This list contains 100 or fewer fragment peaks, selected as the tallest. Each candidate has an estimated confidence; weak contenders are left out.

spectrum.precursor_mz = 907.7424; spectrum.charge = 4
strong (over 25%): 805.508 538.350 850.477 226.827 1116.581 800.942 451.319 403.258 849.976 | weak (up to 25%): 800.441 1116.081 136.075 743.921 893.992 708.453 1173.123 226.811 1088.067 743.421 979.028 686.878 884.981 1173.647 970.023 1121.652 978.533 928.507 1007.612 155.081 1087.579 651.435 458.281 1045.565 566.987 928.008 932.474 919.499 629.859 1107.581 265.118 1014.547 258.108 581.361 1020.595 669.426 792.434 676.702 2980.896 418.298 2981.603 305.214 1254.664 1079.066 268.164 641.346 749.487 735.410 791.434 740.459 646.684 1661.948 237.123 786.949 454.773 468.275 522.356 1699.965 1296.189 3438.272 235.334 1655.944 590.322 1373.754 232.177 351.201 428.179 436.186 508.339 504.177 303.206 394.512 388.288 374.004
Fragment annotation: {"805.508": "y5", "538.350": "y2", "850.477": "b12²⁺ 13C", "1116.581": "b18²⁺ 13C", "800.942": "b11²⁺ 13C", "451.319": "y1", "403.258": "y5²⁺", "849.976": "b12²⁺", "800.441": "b11²⁺", "1116.081": "b18²⁺", "136.075": "Imm-Y", "743.921": "b10²⁺ 13C", "708.453": "y4", "743.421": "b10²⁺", "979.028": "b15-NH3²⁺", "686.878": "b9²⁺", "884.981": "b13-NH3²⁺", "1121.652": "b7", "978.533": "b15-H2O²⁺", "928.507": "b14-H2O²⁺ 13C", "1007.612": "b6", "155.081": "int PG", "1087.579": "b17²⁺", "651.435": "y3", "458.281": "y6-H2O²⁺", "928.008": "b14-H2O²⁺", "629.859": "b8²⁺", "265.118": "int YT", "258.108": "int AEG", "581.361": "b2", "1020.595": "y7", "792.434": "y12²⁺", "305.214": "intact tag", "1079.066": "b17-NH3²⁺", "268.164": "int PGI", "791.434": "b11-H2O²⁺", "237.123": "int YT-CO", "468.275": "b1"}
First choice: [+304.2071]-YIVEVVNHNLNVSSTAEGLYTSQPGISK[+304.2071]
ID confidence: 0.99
Other contenders: none close
Mods: a TMTpro tag on the N-terminus and a TMTpro tag on K28; Calculated monoisotopic mass: 3626.9441 Da; Precursor error: -1.0 ppm; Explained intensity: 70%; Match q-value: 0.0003; Residues whose order the peaks leave open: V3-V6, S13-A16, L19-T21, S22-Q23

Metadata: The digestion used trypsin. Instrument = Orbitrap Fusion Lumos.